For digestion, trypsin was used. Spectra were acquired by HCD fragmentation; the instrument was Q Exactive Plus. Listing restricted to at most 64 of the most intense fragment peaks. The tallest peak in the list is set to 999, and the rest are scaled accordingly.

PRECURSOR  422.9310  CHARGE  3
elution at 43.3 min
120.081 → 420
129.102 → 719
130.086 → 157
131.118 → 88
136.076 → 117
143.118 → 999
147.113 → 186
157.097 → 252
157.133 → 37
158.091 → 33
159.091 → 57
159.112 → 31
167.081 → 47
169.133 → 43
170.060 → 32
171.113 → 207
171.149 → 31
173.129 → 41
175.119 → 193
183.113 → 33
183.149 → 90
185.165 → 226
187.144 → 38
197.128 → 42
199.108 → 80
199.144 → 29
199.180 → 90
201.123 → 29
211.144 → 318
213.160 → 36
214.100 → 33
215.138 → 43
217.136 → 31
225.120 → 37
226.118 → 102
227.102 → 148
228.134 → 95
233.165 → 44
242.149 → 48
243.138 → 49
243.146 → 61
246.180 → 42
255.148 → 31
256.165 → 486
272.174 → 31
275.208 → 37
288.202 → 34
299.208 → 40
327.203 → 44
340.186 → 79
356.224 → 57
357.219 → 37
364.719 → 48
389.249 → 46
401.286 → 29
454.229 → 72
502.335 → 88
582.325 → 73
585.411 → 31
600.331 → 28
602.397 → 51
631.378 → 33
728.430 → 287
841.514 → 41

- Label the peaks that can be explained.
  129.102 (y1-H2O); 130.086 (y1-NH3); 143.118 (a2); 147.113 (y1); 171.113 (b2); 228.134 (b3); 256.165 (int. VGV); 275.208 (y2); 299.208 (a4); 327.203 (b4); 340.186 (int. IPE); 364.719 (y6 2+); 389.249 (y3); 454.229 (int. PELN); 502.335 (y4); 582.325 (int. PELNK); 631.378 (y5); 728.430 (y6); 841.514 (y7)

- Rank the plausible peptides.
  AVGVVIPELNKK, confident, 99%

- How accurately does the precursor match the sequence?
  +0.4 ppm, based on a calculated m/z of 422.9309.

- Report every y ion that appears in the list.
  y1, y2, y3, y4, y5, y6 and y7.